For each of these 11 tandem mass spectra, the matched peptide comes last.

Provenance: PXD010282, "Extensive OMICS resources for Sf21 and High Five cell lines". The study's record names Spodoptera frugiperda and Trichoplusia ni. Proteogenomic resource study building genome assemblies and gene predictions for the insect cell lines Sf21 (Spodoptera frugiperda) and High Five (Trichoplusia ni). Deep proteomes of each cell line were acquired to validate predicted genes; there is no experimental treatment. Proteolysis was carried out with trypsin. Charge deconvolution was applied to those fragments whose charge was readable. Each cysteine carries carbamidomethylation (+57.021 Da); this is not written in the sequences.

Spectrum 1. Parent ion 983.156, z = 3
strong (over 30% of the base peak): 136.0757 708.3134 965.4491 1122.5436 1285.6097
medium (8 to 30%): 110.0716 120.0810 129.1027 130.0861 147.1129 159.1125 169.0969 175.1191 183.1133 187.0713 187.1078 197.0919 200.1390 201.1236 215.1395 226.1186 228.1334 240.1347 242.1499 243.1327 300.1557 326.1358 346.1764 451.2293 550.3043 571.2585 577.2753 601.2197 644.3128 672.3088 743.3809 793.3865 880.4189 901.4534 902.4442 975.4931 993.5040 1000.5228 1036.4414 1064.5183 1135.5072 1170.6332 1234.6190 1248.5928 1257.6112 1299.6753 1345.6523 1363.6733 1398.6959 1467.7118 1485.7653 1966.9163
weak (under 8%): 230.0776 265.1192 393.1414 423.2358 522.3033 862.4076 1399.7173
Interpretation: LAEHVGADSLEYLSVEGLVSAVHYNM(ox)K
Match confidence: very high
Chemical formula: C130H203N33O43S | Calculated mass: 2946.4433 Da | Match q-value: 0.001 | Neutral mass: 2946.446 Da | Residues the ladder does not order: L1-H4, G6-D8, S14-V15, G17-L18, S20-V22, Y24-M26
Peak assignments:
110.0716  imm H
129.1027  y1-H2O
130.0861  y1-NH3
136.0757  imm Y
147.1129  y1
159.1125  internal SV-CO
169.0969  internal SV-H2O
183.1133  internal SL-H2O
187.0713  internal AD
187.1078  internal SV
201.1236  internal SL
215.1395  internal LE-CO
226.1186  b4^2
228.1334  internal VGA
243.1327  internal LE
300.1557  internal EGL
423.2358  a4
451.2293  b4
522.3033  a5
550.3043  b5
571.2585  y4
644.3128  y5-CH4SO
708.3134  y5
743.3809  y6-CH4SO
793.3865  b8
862.4076  b9-H2O
880.4189  b9
901.4534  y8-CH4SO
965.4491  y8
975.4931  b10-H2O
993.5040  b10
1000.5228  y9-CH4SO
1064.5183  y9
1122.5436  b11
1170.6332  y11-CH4SO
1234.6190  y11
1257.6112  a12
1285.6097  b12
1299.6753  y12-CH4SO
1345.6523  y12-H2O
1363.6733  y12
1398.6959  b13
1467.7118  b14-H2O
1485.7653  y14-CH4SO

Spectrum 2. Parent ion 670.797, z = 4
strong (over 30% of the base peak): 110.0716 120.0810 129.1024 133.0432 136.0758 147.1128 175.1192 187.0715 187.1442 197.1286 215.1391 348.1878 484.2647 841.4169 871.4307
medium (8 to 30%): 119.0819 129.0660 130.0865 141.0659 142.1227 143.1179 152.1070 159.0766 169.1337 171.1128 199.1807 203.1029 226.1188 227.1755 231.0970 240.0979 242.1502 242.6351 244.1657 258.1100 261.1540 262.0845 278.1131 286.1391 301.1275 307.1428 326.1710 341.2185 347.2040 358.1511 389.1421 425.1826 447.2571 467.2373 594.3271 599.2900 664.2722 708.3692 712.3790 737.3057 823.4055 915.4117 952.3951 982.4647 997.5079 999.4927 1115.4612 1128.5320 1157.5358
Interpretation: GEVYHGYHFTCATCGVELDHTAR
Match confidence: high
Chemical formula: C115H166N34O37S2 | Calculated mass: 2679.1595 Da | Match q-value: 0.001 | Neutral mass: 2679.159 Da | Residues the ladder does not order: G1-E2, Y4-T13, G15-V16, T21-A22
Peak assignments:
110.0716  imm H
120.0810  imm F
133.0432  imm C(cam)
136.0758  imm Y
159.0766  a2
175.1192  y1
187.0715  b2
242.6351  y4^2
286.1391  b3
347.2040  y3
358.1511  internal YHG
467.2373  y4-NH3
484.2647  y4
599.2900  y5
712.3790  y6
823.4055  y7-H2O
841.4169  y7
997.5079  y9
1157.5358  y10

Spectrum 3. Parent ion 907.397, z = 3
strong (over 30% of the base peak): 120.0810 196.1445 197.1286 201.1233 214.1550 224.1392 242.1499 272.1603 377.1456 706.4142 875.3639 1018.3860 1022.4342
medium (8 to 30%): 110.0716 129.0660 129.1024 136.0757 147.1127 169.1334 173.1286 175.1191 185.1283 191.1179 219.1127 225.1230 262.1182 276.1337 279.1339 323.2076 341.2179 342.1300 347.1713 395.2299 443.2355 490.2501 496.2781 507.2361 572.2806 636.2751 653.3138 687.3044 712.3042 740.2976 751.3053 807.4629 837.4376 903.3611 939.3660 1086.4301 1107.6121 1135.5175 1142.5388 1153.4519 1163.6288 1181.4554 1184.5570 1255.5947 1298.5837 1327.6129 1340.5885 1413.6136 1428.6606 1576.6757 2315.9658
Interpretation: QIVPEDFNHYDYIFGMDEANM(ox)R
Match confidence: high
Chemical formula: C120H170N30O39S2 | Calculated mass: 2719.1683 Da | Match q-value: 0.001 | Neutral mass: 2719.169 Da | Residues the ladder does not order: Q1-I2, P4-I13, G15-M16, A19-M21
Peak assignments:
110.0716  imm H
120.0810  imm F
136.0757  imm Y
175.1191  y1
214.1550  a2
224.1392  b2-H2O
225.1230  b2-NH3
242.1499  b2
323.2076  b3-H2O
341.2179  b3
342.1300  internal PED
377.1456  internal DFN
443.2355  y4-CH4SO
507.2361  y4
572.2806  y5-CH4SO
636.2751  y5
687.3044  y6-CH4SO
740.2976  internal PEDFNH
751.3053  y6
875.3639  y8-CH4SO
939.3660  y8
1022.4342  y9-CH4SO
1086.4301  y9
1135.5175  y10-CH4SO
1298.5837  y11-CH4SO
1340.5885  b11-H2O
1413.6136  y12-CH4SO
1576.6757  y13-CH4SO
2315.9658  y19-CH4SO

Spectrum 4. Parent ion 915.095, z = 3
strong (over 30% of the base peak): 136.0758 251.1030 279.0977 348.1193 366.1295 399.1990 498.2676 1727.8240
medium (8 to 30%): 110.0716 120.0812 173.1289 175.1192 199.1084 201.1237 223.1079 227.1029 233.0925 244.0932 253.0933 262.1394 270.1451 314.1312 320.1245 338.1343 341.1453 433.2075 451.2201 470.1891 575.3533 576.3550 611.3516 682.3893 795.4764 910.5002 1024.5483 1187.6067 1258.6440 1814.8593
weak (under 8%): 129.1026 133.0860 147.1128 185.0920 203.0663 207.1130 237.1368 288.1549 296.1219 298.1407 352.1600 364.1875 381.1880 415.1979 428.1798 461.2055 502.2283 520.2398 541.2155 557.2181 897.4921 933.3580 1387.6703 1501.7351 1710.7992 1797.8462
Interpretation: YDSISSYLSPENEAYNDIAIVHDK
Match confidence: very high
Chemical formula: C121H179N29O44 | Calculated mass: 2742.2661 Da | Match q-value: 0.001 | Neutral mass: 2742.263 Da | Residues the ladder does not order: Y1-D2, I4-L8, P10-E11, N12-E13
Peak assignments:
110.0716  imm H
129.1026  y1-H2O
136.0758  imm Y
147.1128  y1
173.1289  internal SI-CO
185.0920  internal SP
199.1084  internal PE-CO
201.1237  internal SI
203.0663  internal DS
227.1029  internal PE
237.1368  internal VH
244.0932  internal EN
251.1030  a2
253.0933  internal HD
262.1394  y2
270.1451  internal SIS-H2O
279.0977  b2
288.1549  internal SIS
338.1343  a3
341.1453  internal PEN
348.1193  b3-H2O
352.1600  internal VHD
364.1875  internal SYL
366.1295  b3
381.1880  y3-H2O
399.1990  y3
428.1798  internal SPEN
451.2201  internal ISSY
461.2055  b4-H2O
470.1891  internal PENE
498.2676  y4
611.3516  y5
682.3893  y6
795.4764  y7
910.5002  y8
1024.5483  y9
1187.6067  y10
1258.6440  y11
1501.7351  y13
1710.7992  y15-NH3
1727.8240  y15
1797.8462  y16-NH3
1814.8593  y16

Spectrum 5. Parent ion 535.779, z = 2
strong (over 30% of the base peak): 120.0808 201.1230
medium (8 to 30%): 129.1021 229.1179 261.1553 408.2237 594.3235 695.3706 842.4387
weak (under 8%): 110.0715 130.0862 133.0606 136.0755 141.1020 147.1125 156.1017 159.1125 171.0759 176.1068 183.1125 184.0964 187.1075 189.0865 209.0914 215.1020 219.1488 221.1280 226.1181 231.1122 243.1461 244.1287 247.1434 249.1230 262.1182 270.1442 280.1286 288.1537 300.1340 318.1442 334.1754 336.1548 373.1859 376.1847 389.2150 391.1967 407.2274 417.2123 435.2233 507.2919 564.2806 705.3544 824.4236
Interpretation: DIFTSVFNK
Match confidence: very high
Chemical formula: C50H75N11O15 | Calculated mass: 1069.5444 Da | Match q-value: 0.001 | Neutral mass: 1069.543 Da | Residues the ladder does not order: D1-I2
Peak assignments:
120.0808  imm F
129.1021  y1-H2O
130.0862  y1-NH3
147.1125  y1
159.1125  internal SV-CO
171.0759  internal TS-H2O
187.1075  internal SV
189.0865  internal TS
201.1230  a2
219.1488  internal VF-CO
221.1280  internal FT-CO
229.1179  b2
231.1122  internal FT-H2O
243.1461  y2-H2O
244.1287  y2-NH3
247.1434  internal VF
249.1230  internal FT
261.1553  y2
262.1182  internal FN
270.1442  internal TSV-H2O
288.1537  internal TSV
318.1442  internal FTS-H2O
334.1754  internal SVF
336.1548  internal FTS
376.1847  b3
391.1967  y3-NH3
408.2237  y3
435.2233  internal FTSV
507.2919  y4
594.3235  y5
695.3706  y6
824.4236  y7-H2O
842.4387  y7

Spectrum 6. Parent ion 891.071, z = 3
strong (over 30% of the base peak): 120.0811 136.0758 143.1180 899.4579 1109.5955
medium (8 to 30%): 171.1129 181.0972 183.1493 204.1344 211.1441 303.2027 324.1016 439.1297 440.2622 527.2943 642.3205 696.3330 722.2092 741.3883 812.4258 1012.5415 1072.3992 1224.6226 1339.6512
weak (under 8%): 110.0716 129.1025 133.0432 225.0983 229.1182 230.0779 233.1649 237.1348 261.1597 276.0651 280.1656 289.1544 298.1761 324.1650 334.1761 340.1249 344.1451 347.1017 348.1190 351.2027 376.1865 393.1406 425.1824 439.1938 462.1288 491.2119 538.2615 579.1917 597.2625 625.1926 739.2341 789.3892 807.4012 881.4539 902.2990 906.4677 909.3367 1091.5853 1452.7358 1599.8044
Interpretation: AVYCDADNYFLDDPLSAVDSHVGK
Match confidence: very high
Chemical formula: C117H171N29O41S | Calculated mass: 2670.1908 Da | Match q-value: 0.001 | Neutral mass: 2670.191 Da | Residues the ladder does not order: A1-V2, C4-N8, G23-K24
Peak assignments:
110.0716  imm H
120.0811  imm F
129.1025  y1-H2O
133.0432  imm C(cam)
136.0758  imm Y
143.1180  a2
171.1129  b2
183.1493  internal PL-CO
204.1344  y2
211.1441  internal PL
225.0983  internal SH
229.1182  internal LD
230.0779  internal DN
233.1649  internal FL-CO
237.1348  internal HV
261.1597  internal FL
276.0651  internal CD
280.1656  internal PLS-H2O
298.1761  internal PLS
303.2027  y3
324.1016  internal YC
324.1650  internal SHV
334.1761  b3
340.1249  internal DSH
344.1451  internal LDD
347.1017  internal CDA
376.1865  internal FLD
393.1406  internal DNY
425.1824  internal NYF
439.1297  internal YCD
439.1938  internal VDSH
440.2622  y4
462.1288  internal CDAD
491.2119  internal FLDD
527.2943  y5
642.3205  y6
741.3883  y7
812.4258  y8
881.4539  y9-H2O
899.4579  y9
909.3367  b8
1012.5415  y10
1072.3992  b9
1091.5853  y11-H2O
1109.5955  y11
1224.6226  y12
1339.6512  y13
1452.7358  y14
1599.8044  y15

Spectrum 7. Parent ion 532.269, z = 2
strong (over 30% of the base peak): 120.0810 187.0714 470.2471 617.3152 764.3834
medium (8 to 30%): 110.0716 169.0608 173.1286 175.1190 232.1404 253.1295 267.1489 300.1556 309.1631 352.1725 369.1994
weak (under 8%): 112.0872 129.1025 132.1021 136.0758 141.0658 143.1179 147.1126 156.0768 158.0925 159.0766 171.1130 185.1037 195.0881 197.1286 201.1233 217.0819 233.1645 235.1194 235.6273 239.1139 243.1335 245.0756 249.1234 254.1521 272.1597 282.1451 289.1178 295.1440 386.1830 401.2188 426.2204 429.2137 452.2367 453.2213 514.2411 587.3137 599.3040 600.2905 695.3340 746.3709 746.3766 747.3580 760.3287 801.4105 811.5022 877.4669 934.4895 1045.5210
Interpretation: EGLFFTHGR
Match confidence: very high
Chemical formula: C49H70N14O13 | Calculated mass: 1062.5247 Da | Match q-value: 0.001 | From protein: Motile sperm domain-containing protein 2-like (LOC118281058, A0A2H1WZP6) | Species: Spodoptera frugiperda | Neutral mass: 1062.523 Da | Residues the ladder does not order: none
Peak assignments:
110.0716  imm H
112.0872  imm R-NH3
120.0810  imm F
143.1179  internal GL-CO
158.0925  y1-NH3
159.0766  a2
169.0608  b2-H2O
171.1130  internal GL
175.1190  y1
187.0714  b2
195.0881  internal HG
232.1404  y2
235.6273  y4^2
239.1139  internal TH
249.1234  internal FT
267.1489  internal FF-CO
272.1597  a3
282.1451  b3-H2O
295.1440  internal FF
300.1556  b3
309.1631  y5^2
352.1725  y3-NH3
369.1994  y3
386.1830  internal FTH
429.2137  b4-H2O
452.2367  y4-H2O
453.2213  y4-NH3
470.2471  y4
599.3040  y5-H2O
600.2905  y5-NH3
617.3152  y5
695.3340  b6
746.3709  y6-H2O
747.3580  y6-NH3
764.3834  y6
877.4669  y7
934.4895  y8

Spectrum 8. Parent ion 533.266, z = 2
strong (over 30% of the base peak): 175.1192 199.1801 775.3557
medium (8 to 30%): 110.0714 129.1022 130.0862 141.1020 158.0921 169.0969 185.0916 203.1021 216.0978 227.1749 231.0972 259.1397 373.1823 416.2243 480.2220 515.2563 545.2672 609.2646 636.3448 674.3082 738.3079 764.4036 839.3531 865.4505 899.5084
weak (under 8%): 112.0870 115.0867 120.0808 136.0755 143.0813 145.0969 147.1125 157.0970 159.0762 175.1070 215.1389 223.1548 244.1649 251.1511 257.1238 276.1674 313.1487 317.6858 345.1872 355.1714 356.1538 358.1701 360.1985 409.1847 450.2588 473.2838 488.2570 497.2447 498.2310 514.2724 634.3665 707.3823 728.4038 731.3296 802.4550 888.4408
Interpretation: LITEEASM(ox)R
Match confidence: very high
Chemical formula: C43H76N12O17S | Calculated mass: 1064.5172 Da | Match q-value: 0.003 | Neutral mass: 1064.517 Da | Residues the ladder does not order: S7-M8
Peak assignments:
112.0870  imm R-NH3
158.0921  y1-NH3
175.1192  y1
199.1801  a2
227.1749  b2
345.1872  y3-CH4SO
409.1847  y3
416.2243  y4-CH4SO
480.2220  y4
545.2672  y5-CH4SO
609.2646  y5
674.3082  y6-CH4SO
738.3079  y6
775.3557  y7-CH4SO
839.3531  y7
888.4408  y8-CH4SO

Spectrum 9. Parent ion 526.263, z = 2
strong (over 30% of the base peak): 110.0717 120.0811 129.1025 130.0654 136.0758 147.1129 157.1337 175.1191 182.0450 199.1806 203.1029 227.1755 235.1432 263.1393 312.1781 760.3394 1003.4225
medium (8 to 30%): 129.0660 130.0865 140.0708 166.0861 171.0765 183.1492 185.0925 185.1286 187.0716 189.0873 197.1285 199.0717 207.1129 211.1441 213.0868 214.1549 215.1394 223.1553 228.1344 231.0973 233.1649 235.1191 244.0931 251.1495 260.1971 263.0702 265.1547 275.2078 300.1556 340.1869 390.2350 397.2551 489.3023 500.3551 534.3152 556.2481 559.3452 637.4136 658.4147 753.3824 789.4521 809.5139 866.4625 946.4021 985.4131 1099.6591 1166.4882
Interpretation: DM(ox)MVLDALK
Match confidence: high
Chemical formula: C44H78N10O15S2 | Calculated mass: 1050.5090 Da | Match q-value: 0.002 | Neutral mass: 1050.511 Da | Residues the ladder does not order: D1-M2, L5-A7
Peak assignments:
129.1025  y1-H2O
130.0865  y1-NH3
147.1129  y1
199.0717  b2-CH4SO
260.1971  y2
263.0702  b2
559.3452  y5
658.4147  y6
789.4521  y7

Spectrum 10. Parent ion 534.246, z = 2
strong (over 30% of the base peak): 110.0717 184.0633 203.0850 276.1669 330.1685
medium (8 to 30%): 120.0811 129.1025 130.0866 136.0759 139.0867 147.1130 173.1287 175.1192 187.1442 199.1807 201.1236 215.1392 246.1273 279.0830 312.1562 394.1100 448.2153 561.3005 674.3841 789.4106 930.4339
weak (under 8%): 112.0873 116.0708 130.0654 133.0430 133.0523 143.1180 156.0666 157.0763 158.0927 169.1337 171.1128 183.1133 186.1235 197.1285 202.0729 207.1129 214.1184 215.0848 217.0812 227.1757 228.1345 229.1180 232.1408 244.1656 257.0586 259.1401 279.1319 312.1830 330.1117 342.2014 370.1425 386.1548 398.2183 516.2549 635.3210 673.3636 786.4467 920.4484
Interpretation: M(ox)MDLLGDTR
Match confidence: high
Chemical formula: C42H74N12O16S2 | Calculated mass: 1066.4787 Da | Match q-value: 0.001 | Neutral mass: 1066.477 Da | Residues the ladder does not order: G6-D7
Peak assignments:
112.0873  imm R-NH3
158.0927  y1-NH3
175.1192  y1
215.0848  b2-CH4SO
259.1401  y2-NH3
276.1669  y2
279.0830  b2
330.1117  b3-CH4SO
342.2014  internal DLL
394.1100  b3
448.2153  y4
561.3005  y5
674.3841  y6
789.4106  y7
920.4484  y8

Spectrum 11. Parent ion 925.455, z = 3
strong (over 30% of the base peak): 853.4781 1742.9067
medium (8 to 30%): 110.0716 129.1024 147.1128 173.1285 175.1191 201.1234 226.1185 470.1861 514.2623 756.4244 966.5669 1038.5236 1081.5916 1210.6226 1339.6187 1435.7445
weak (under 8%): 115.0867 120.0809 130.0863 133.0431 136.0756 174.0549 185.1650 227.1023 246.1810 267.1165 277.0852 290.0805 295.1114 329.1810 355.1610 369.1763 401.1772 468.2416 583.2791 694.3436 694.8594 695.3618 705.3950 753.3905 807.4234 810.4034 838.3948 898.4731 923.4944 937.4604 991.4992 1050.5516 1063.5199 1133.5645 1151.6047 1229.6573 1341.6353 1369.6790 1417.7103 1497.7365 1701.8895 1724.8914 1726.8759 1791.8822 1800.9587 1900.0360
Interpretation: DKPEPAAEVICEPQEDLPPEEIIR
Match confidence: high
Chemical formula: C120H192N30O43S | Calculated mass: 2773.3480 Da | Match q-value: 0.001 | Neutral mass: 2773.343 Da | Residues the ladder does not order: D1-E8, C11-E12, P13-Q14, P19-I23
Peak assignments:
133.0431  imm C(cam)
175.1191  y1
226.1185  b2-H2O
227.1023  b2-NH3
355.1610  internal EPQ
369.1763  internal EPAA
470.1861  internal PQED
756.4244  y6
810.4034  a8
838.3948  b8
853.4781  y7
937.4604  b9
966.5669  y8
1050.5516  b10
1081.5916  y9
1210.6226  y10
1339.6187  b12
1435.7445  y12